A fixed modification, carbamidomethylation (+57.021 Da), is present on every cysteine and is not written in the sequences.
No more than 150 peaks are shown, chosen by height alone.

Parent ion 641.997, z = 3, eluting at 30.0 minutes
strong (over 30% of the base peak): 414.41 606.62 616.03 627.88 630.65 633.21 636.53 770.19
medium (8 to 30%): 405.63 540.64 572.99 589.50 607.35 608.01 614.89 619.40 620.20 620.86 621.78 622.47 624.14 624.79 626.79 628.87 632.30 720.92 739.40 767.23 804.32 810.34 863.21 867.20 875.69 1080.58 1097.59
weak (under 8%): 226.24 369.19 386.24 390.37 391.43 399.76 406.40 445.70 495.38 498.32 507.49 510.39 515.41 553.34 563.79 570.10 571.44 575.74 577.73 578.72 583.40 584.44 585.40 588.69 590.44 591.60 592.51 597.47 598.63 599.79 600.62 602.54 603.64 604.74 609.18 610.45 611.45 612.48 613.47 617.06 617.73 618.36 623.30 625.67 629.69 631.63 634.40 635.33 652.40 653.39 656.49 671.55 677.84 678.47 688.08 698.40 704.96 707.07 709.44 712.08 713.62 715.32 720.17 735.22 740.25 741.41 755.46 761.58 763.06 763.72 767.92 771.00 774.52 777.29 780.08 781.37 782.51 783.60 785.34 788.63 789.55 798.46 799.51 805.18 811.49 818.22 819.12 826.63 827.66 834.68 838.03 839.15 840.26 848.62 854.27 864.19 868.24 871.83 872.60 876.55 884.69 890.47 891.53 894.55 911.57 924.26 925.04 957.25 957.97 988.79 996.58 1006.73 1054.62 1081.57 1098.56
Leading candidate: [Carbamyl]-RADLNQGIGEPQSPSRR, 80%
Identified fragments:
386.24  b3+
414.41  y7++
770.19  y14++
798.46  b7+
799.51  b7+ isotope
810.34  y7-NH3+
811.49  y7-NH3+ isotope
863.21  y16++
875.69  b16++
1097.59  b10+
1098.56  b10+ isotope

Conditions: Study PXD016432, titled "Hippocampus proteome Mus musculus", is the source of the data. The sample was obtained from Mus musculus. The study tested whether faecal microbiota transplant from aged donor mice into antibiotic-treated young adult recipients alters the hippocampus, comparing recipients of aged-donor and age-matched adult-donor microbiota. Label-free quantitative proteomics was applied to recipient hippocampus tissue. The proteins underwent trypsin digestion. Instrument used: Orbitrap Fusion ETD. Fragmentation used: CID. The fragment scans are low resolution (about ±0.5 m/z).